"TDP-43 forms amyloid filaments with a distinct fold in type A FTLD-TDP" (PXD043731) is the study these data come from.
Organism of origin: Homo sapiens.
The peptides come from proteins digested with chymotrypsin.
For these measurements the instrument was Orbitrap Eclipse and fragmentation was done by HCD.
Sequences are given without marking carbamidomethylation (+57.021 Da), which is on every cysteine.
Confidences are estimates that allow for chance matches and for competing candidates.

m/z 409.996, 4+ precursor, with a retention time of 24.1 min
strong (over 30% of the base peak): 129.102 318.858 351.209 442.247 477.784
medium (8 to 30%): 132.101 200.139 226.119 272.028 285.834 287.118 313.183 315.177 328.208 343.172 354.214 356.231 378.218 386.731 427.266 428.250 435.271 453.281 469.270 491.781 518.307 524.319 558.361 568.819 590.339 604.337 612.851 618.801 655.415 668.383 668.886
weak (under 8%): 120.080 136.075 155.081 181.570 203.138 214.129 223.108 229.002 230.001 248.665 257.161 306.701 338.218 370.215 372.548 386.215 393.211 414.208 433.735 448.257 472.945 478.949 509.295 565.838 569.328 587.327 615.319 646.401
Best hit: RGEAGKRQVPGAKVAL
Match confidence: 99%
PTMs: none
Calculated mass: 1635.9533 Da
Explained intensity: 36%
Backbone bonds with an ion: 12 of 15
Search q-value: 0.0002
Protein match: Sterol carrier protein 2 (SCP2, P22307)
Position in protein: 373-388
Precursor neutral mass: 1635.955 Da
Order not shown by the fragments: R1-G2, G5-R7
Annotation: {"b8(2+)": 442.25, "b7(2+)": 378.22, "b3": 343.17, "GAKV internal": 356.23, "b9(2+)": 491.78, "b12(2+)": 604.34, "PGAK internal": 354.21, "y7": 655.42, "y1": 132.10, "y7(2+)": 328.21, "b13(2+) iso1": 668.89, "PGAKV internal": 453.28, "b11(2+)": 568.82, "PGA internal": 226.12, "b13(2+)": 668.38, "a3": 315.18, "PGAKVA internal": 524.32, "y6": 558.36, "AGK internal": 257.16, "b14(3+)": 478.95, "y2": 203.14, "b4": 414.21, "a4": 386.22, "b2": 214.13, "b8-NH3(2+)": 433.74}